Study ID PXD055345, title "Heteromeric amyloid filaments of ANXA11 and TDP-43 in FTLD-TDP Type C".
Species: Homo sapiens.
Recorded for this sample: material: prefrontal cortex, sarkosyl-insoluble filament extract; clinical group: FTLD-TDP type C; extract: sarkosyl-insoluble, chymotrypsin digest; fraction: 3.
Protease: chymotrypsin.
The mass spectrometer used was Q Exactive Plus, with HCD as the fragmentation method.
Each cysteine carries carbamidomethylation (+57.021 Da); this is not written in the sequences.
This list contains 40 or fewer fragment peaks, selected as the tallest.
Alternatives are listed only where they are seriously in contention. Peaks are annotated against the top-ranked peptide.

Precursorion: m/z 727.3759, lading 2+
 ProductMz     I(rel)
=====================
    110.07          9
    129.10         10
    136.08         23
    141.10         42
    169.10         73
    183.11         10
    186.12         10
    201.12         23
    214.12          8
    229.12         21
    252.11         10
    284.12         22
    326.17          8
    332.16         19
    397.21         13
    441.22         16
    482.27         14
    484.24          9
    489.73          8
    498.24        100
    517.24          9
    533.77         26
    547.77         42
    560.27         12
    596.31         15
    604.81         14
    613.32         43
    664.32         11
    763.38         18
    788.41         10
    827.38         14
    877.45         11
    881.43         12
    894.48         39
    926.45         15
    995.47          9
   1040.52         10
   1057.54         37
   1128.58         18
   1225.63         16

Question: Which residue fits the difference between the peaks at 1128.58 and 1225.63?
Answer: The match is proline (P): gap 97.05, residue mass 97.05.

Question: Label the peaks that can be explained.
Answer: 482.27: y4 | 596.31: y5 | 894.48: y8 | 1057.54: y9 | 1128.58: y10 | 1225.63: y11 | 613.32: y11²⁺ | 229.12: b2 | 326.17: b3 | 397.21: b4 | 560.27: b5 | 877.45: y8-NH3 | 1040.52: y9-NH3 | 604.81: y11-NH3²⁺ | 201.12: a2 | 284.12: int DPA | 332.16: int PAY | 517.24: int PAYGQ | 110.07: immonium H | 136.08: immonium Y

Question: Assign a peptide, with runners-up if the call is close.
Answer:
  LDPAYGQINHNVL 0.99

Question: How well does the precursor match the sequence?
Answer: The error is +0.8 ppm, given a calculated m/z of 727.3753.

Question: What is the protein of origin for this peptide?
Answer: Carnitine O-palmitoyltransferase 2, mitochondrial (CPT2, P23786), residues 575 to 587.

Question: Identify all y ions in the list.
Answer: y4, y5, y8, y9, y10 and y11.